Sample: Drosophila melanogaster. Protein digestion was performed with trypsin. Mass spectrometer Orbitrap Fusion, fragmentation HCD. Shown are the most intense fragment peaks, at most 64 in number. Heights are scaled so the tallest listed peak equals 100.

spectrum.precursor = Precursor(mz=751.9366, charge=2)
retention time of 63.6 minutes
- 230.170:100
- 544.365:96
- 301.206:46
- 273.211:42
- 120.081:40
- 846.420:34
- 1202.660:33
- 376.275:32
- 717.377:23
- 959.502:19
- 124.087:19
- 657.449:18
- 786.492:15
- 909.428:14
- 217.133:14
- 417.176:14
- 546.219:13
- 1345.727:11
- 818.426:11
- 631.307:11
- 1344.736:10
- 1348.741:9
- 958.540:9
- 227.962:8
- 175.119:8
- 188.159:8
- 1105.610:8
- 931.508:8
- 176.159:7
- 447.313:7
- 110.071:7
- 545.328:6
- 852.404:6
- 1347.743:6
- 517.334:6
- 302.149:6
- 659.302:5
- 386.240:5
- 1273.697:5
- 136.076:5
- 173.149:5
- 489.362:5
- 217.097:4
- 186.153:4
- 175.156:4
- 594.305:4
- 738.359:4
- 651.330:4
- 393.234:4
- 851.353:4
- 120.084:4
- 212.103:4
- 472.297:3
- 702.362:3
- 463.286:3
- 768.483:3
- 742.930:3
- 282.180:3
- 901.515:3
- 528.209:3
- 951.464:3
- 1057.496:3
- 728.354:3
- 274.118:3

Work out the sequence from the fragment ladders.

Precursor: m/z 751.9366; charge: 2+; neutral mass: 1501.859 Da.

y ladder, starting at 19.018 for water plus a proton, read from the C-terminus:
y1 376.275: +357.257 = K(+229.16)
y2 447.313: +71.038 = A
y3 544.365: +97.052 = P
y4 657.449: +113.084 = L/I
y5 786.492: +129.043 = E
y6 901.515: +115.023 = D
y7 958.540: +57.025 = G
y8 1105.610: +147.070 = F
y9 1202.660: +97.050 = P
What remains between the final y ion and the whole peptide (MH+)? 300.21 = A with the terminal +229.16

b series, read from the N-terminus, beginning at a proton (1.007):
b1 301.206: +300.199 = A with the terminal +229.16
b3 545.328: +244.122 = a mass that would fit F + P, or L/I + M
b5 717.377: +172.049 = a mass that would fit D + G
b6 846.420: +129.043 = E
b7 959.502: +113.082 = L/I
From the last b ion to the whole peptide (MH+ - H2O): 525.35 = unidentified residues

Answer: the peptide is (tmt)-APFGDELPAK(tmt), with calculated mass 1501.855 Da. The ladders do not distinguish L from I.

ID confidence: 99%
Fragment matches: 230.170 tag ion, 544.365 y3, 301.206 b1, 273.211 a1, 120.081 imm F, 846.420 b6, 1202.660 y9, 376.275 y1, 717.377 b5, 959.502 b7, 657.449 y4, 786.492 y5, 417.176 PFGD internal, 546.219 PFGDE internal, 818.426 a6, 958.540 y7, 1105.610 y8, 931.508 a7, 447.313 y2, 545.328 b3, 517.334 a3, 302.149 PFG internal, 659.302 PFGDEL internal, 768.483 y5-18, 742.930 precursor-18^2+, 282.180 LPA internal, 901.515 y6